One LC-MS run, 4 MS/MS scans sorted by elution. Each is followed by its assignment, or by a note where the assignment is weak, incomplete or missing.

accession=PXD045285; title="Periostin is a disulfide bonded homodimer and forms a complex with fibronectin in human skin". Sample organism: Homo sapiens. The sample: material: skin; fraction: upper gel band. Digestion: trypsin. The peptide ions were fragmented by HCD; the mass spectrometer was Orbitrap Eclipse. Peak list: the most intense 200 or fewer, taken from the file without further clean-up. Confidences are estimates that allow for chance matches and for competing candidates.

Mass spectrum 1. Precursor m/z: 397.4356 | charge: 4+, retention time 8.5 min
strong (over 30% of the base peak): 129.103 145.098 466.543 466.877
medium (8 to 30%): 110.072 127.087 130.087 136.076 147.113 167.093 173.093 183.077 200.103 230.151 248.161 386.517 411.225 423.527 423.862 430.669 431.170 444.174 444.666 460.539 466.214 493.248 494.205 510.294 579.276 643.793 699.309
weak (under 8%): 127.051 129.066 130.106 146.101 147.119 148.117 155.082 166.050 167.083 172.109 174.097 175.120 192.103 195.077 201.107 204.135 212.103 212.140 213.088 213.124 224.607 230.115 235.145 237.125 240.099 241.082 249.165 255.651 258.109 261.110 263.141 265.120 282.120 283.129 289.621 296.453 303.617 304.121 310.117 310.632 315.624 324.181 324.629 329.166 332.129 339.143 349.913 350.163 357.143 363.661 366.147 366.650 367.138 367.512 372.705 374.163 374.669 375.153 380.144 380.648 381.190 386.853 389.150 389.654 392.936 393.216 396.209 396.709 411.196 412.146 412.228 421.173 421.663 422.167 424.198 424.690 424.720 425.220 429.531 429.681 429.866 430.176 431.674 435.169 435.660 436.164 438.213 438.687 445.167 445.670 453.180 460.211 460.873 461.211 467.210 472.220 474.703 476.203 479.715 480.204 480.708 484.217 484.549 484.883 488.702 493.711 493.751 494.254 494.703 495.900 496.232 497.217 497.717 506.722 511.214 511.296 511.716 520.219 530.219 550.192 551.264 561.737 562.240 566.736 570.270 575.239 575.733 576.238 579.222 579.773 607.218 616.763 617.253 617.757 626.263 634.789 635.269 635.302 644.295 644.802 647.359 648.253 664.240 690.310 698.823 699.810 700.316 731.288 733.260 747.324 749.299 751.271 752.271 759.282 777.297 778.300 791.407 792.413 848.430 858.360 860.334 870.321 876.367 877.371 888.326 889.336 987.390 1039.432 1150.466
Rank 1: TAQEGDHGSH(cam)VYTK
Confidence: likely, 70%
Matched peaks: 147.113 [y1]; 248.161 [y2]; 411.225 [y3]; 510.294 [y4]; 255.651 [y4^2]; 791.407 [y6]; 848.430 [y7]; 424.720 [y7^2]; 493.248 [y8^2]; 329.166 [y8^3]; 367.512 [y9^3]; 579.276 [y10^2]; 386.517 [y10^3]; 643.793 [y11^2]; 429.531 [y11^3]; 472.220 [y12^3]; 495.900 [y13^3]; 173.093 [b2]; 129.103 [y1-18]; 130.087 [y1-17]; 230.151 [y2-18]; 393.216 [y3-18]; 570.270 [y10-18^2]; 634.789 [y11-18^2]; 698.823 [y12-18^2]; 699.309 [y12-17^2]; 155.082 [b2-18]; 530.219 [b10-18^2]; 145.098 [a2]; 392.936 [p-18^4]; 172.109 [internal AQ-28]; 200.103 [internal AQ]; 230.115 [internal QE-28]; 235.145 [internal VY-28]; 237.125 [internal YT-28]; 240.099 [internal QE-18]; 258.109 [internal QE]; 263.141 [internal VY]; 265.120 [internal YT]; 282.120 [internal SH(cam)]; 310.117 [internal GDH]; 339.143 [internal GSH(cam)]; 367.138 [internal GDHG]; 381.190 [internal SH(cam)V]; 438.213 [internal GSH(cam)V]; 476.203 [internal HGSH(cam)]; 110.072 [imm H]; 136.076 [imm Y]; 130.106 [y1-18+i]; 146.101 [a2+i]; 148.117 [y1+i]; 174.097 [b2+i]; 201.107 [internal AQ+i]; 249.165 [y2+i]; 386.853 [y10^3+i]; 412.228 [y3+i]; 425.220 [y7^2+i]; 429.866 [y11^3+i]; 493.751 [y8^2+i]; 494.254 [y8^2+2i]; 496.232 [y13^3+i]; 511.296 [y4+i]; 579.773 [y10^2+i]; 644.295 [y11^2+i]; 644.802 [y11^2+2i]; 699.810 [y12-17^2+i]; 700.316 [y12-17^2+2i]; 792.413 [y6+i]

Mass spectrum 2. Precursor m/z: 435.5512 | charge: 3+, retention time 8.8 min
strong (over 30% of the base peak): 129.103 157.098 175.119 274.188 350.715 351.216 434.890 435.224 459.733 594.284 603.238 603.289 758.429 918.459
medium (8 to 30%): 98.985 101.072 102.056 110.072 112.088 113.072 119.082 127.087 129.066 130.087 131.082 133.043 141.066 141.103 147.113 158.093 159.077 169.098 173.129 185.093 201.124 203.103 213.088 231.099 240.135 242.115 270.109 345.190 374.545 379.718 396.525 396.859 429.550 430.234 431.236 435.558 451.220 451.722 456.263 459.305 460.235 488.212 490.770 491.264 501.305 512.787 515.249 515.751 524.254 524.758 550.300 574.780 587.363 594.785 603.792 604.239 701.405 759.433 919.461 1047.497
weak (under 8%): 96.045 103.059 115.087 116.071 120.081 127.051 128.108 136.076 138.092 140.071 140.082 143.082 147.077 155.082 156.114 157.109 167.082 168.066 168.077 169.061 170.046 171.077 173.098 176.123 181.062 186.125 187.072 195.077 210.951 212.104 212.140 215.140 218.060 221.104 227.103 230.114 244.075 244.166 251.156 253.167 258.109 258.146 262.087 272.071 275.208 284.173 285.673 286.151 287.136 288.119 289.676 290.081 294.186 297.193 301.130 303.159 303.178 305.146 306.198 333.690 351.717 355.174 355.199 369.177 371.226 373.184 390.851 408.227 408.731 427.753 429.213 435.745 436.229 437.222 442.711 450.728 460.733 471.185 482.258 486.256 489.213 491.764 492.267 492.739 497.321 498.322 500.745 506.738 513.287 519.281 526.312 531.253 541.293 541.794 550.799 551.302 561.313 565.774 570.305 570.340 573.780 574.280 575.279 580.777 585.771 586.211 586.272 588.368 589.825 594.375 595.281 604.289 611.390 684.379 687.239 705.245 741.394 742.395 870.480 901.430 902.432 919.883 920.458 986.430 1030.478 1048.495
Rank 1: VGTEC(cam)GNQK(cam)VR
Confidence: very likely, 90%
Precursor error: +1.1 ppm; Protein: Filamin-A (FLNA, P21333); Order not fixed by the main ion series: none
Matched peaks: 175.119 [y1]; 274.188 [y2]; 459.305 [y3]; 587.363 [y4]; 294.186 [y4^2]; 701.405 [y5]; 758.429 [y6]; 379.718 [y6^2]; 918.459 [y7]; 459.733 [y7^2]; 1047.497 [y8]; 524.254 [y8^2]; 574.780 [y9^2]; 603.289 [y10^2]; 157.098 [b2]; 258.146 [b3]; 157.109 [y1-18]; 158.093 [y1-17]; 570.340 [y4-17]; 285.673 [y4-17^2]; 684.379 [y5-17]; 901.430 [y7-17]; 451.220 [y7-17^2]; 1030.478 [y8-17]; 515.249 [y8-18^2]; 594.284 [y10-18^2]; 240.135 [b3-18]; 369.177 [b4-18]; 129.103 [a2]; 429.550 [p-18^3]; 270.109 [internal GTE-18]; 288.119 [internal GTE]; 101.072 [imm Q]; 102.056 [imm E]; 112.088 [imm R-17]; 133.043 [imm C(cam)]; 103.059 [imm E+i]; 176.123 [y1+i]; 451.722 [y7-17^2+i]; 460.235 [y7^2+i]; 460.733 [y7^2+2i]; 515.751 [y8-18^2+i]; 524.758 [y8^2+i]; 575.279 [y9^2+i]; 588.368 [y4+i]; 594.785 [y10-18^2+i]; 595.281 [y10-18^2+2i]; 603.792 [y10^2+i]; 604.289 [y10^2+2i]; 759.433 [y6+i]; 902.432 [y7-17+i]; 919.461 [y7+i]; 920.458 [y7+2i]; 1048.495 [y8+i]

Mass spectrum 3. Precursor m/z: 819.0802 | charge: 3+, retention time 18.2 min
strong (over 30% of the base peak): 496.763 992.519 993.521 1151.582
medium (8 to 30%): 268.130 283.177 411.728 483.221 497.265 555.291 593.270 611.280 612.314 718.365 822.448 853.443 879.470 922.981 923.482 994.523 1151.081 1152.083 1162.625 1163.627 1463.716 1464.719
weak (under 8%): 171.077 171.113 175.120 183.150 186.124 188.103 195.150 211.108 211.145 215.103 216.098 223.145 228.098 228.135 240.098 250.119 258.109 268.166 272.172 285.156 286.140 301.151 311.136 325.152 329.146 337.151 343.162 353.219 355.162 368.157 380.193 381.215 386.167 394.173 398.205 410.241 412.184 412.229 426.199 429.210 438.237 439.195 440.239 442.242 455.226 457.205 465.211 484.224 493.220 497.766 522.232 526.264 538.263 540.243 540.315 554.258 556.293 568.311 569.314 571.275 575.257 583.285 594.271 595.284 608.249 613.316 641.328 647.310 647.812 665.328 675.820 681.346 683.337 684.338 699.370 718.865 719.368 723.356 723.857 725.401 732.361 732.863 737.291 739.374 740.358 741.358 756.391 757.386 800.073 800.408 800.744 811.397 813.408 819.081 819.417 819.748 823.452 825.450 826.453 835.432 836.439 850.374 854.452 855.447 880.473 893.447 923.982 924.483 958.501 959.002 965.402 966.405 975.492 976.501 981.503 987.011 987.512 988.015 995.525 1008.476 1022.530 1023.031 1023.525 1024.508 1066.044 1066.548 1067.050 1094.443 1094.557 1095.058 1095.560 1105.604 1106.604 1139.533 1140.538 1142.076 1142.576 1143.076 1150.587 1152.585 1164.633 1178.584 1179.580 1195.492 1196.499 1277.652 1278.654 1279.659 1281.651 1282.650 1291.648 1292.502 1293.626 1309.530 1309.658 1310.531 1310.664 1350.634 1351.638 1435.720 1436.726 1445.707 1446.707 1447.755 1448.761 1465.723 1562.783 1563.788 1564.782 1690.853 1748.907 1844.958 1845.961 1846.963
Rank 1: no confident match

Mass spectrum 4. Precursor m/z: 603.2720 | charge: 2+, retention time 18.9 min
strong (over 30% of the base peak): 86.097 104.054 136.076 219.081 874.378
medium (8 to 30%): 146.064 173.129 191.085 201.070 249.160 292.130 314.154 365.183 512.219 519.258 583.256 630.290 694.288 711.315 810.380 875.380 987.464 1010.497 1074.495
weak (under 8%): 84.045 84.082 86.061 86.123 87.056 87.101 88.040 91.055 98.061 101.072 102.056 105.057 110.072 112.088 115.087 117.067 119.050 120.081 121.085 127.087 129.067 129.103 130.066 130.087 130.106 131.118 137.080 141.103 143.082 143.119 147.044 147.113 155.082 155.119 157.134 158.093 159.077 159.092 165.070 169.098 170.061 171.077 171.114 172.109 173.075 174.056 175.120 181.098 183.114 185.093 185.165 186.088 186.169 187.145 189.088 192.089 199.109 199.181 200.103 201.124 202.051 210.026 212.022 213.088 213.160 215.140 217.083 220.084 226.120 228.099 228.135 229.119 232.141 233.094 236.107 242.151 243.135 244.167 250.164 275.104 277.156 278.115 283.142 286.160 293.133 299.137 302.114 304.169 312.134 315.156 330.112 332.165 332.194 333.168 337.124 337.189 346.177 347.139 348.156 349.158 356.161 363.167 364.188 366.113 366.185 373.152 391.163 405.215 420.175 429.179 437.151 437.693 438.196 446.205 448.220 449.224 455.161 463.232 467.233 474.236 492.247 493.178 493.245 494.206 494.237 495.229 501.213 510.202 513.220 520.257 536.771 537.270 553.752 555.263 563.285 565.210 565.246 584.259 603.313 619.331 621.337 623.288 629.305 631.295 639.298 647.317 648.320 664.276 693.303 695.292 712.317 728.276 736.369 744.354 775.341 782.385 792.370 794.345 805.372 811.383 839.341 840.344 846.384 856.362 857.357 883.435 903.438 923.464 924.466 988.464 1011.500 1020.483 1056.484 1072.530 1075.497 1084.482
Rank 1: MSIYQAM(ox)W(diox)K
Confidence: very likely, 90%
Precursor error: +3.1 ppm; Protein: Epiplakin (EPPK1, P58107); Order not fixed by the main ion series: none
Matched peaks: 147.113 [y1]; 365.183 [y2]; 512.219 [y3]; 583.256 [y4]; 292.130 [y4^2]; 711.315 [y5]; 356.161 [y5^2]; 874.378 [y6]; 437.693 [y6^2]; 987.464 [y7]; 494.237 [y7^2]; 1074.495 [y8]; 219.081 [b2]; 332.165 [b3]; 495.229 [b4]; 623.288 [b5]; 129.103 [y1-18]; 130.087 [y1-17]; 348.156 [y2-17]; 448.220 [y3-64]; 494.206 [y3-18]; 519.258 [y4-64]; 565.246 [y4-18]; 647.317 [y5-64]; 694.288 [y5-17]; 810.380 [y6-64]; 429.179 [y6-17^2]; 923.464 [y7-64]; 1010.497 [y8-64]; 1056.484 [y8-18]; 201.070 [b2-18]; 314.154 [b3-18]; 191.085 [a2]; 304.169 [a3]; 467.233 [a4]; 172.109 [internal QA-28]; 173.129 [internal SI-28]; 183.114 [internal SI-18]; 200.103 [internal QA]; 201.124 [internal SI]; 249.160 [internal IY-28]; 277.156 [internal IY]; 346.177 [internal SIY-18]; 347.139 [internal QAM(ox)]; 363.167 [internal YQA]; 364.188 [internal SIY]; 366.113 [internal M(ox)W(diox)]; 405.215 [internal IYQ]; 437.151 [internal AM(ox)W(diox)]; 492.247 [internal SIYQ]; 510.202 [internal YQAM(ox)]; 565.210 [internal QAM(ox)W(diox)]; 84.045 [imm Q-17]; 84.082 [imm K-17]; 86.097 [imm L/I]; 101.072 [imm Q]; 104.054 [imm M]; 136.076 [imm Y]; 159.092 [imm W]; 87.101 [imm L/I+i]; 105.057 [imm M+i]; 130.106 [y1-18+i]; 137.080 [imm Y+i]; 192.089 [a2+i]; 220.084 [b2+i]; 250.164 [internal IY-28+i]; 315.156 [b3-18+i]; 333.168 [b3+i]; 349.158 [y2-17+i]; 366.185 [y2+i]; 438.196 [y6^2+i]; 449.224 [y3-64+i]; 513.220 [y3+i]; 520.257 [y4-64+i]; 584.259 [y4+i]; 648.320 [y5-64+i]; 695.292 [y5-17+i]; 712.317 [y5+i]; 811.383 [y6-64+i]; 875.380 [y6+i]; 924.466 [y7-64+i]; 988.464 [y7+i]; 1011.500 [y8-64+i]; 1075.497 [y8+i]